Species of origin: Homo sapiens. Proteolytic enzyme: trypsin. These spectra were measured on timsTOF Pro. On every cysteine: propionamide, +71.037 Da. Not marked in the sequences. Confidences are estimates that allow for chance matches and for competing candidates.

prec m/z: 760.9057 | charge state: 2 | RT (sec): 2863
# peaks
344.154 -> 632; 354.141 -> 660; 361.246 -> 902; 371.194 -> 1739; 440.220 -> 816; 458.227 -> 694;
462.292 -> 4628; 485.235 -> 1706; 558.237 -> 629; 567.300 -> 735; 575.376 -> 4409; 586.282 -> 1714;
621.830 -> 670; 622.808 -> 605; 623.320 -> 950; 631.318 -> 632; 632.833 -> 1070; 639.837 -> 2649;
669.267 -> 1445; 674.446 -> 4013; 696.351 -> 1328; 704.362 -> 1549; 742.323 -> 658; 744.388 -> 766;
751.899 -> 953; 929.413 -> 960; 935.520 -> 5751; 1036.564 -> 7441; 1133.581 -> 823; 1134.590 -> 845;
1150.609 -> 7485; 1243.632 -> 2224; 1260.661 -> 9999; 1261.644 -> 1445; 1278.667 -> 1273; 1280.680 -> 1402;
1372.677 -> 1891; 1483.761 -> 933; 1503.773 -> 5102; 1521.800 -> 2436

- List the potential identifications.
  LEQNTCSVITTLK - 0.99

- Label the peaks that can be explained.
  344.154 -> QNT internal; 361.246 -> y3; 371.194 -> b3; 462.292 -> y4; 485.235 -> b4; 567.300 -> y10-NH3 2+; 575.376 -> y5; 586.282 -> b5; 631.318 -> y11-NH3 2+; 639.837 -> y11 2+; 674.446 -> y6; 704.362 -> y12 2+; 742.323 -> b6-H2O; 751.899 -> p-H2O 2+; 929.413 -> b8-NH3; 935.520 -> y8; 1036.564 -> y9; 1133.581 -> y10-NH3; 1134.590 -> y10-NH3 M+1; 1150.609 -> y10; 1260.661 -> y11-H2O; 1261.644 -> y11-NH3; 1278.667 -> y11

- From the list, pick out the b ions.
  b3, b4 and b5.

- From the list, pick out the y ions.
  y3, y4, y5, y6, y8, y9, y10, y11 and y12.

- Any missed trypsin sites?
  No missed sites.